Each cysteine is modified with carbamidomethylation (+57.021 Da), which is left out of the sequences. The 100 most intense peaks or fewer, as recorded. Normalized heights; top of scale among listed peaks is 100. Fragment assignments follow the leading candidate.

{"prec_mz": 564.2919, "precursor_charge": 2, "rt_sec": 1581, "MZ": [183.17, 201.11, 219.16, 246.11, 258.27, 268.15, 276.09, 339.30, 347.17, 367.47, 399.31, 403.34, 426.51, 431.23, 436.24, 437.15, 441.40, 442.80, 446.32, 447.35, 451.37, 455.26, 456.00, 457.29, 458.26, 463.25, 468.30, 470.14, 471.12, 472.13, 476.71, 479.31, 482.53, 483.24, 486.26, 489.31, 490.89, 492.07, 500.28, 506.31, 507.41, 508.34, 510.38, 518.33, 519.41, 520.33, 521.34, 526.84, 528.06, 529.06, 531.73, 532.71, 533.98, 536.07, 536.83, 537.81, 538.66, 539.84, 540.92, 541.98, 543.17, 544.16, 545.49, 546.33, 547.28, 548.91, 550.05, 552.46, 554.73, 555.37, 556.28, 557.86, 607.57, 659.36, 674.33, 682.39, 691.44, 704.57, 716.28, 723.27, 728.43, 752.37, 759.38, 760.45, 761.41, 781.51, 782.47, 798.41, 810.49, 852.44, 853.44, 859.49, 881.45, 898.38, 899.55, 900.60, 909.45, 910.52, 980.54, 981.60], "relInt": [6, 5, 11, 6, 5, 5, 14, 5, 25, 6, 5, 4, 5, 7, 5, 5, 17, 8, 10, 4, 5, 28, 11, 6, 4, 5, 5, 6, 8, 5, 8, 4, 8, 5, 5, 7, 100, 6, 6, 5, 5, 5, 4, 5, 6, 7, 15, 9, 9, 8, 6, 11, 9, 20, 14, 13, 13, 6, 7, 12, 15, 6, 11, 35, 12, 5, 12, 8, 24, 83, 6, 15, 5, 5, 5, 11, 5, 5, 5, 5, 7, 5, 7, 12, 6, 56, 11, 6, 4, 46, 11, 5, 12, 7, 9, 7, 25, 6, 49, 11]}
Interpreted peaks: 219.16 = y2 | 276.09 = y3 | 347.17 = y4 | 446.32 = y5 | 682.39 = b6 | 781.51 = b7 | 852.44 = b8 | 909.45 = b9 | 455.26 = b9^2 | 980.54 = b10 | 490.89 = b10^2 | 201.11 = y2-18 | 339.30 = a3 | 881.45 = a9 | 555.37 = prec-18^2 | 782.47 = b7 isotope | 853.44 = b8 isotope | 910.52 = b9 isotope | 981.60 = b10 isotope
Sequences that fit:
1. RPLDEAVAGAE, probability 99%
PTMs: none
Theoretical neutral mass: 1126.5619 Da
Observed mass: 1126.569 Da
Peptide ends: one end was not made by the enzyme
Residues the ladder does not order: R1-A6

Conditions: Experimental condition: run type: standard; material: synthetic tryptic peptide pool. The mass spectrometer used was Orbitrap Fusion ETD, with CID as the fragmentation method. Fragment m/z values are accurate only to about 0.5. No biological sample was used; the peptides were synthesised.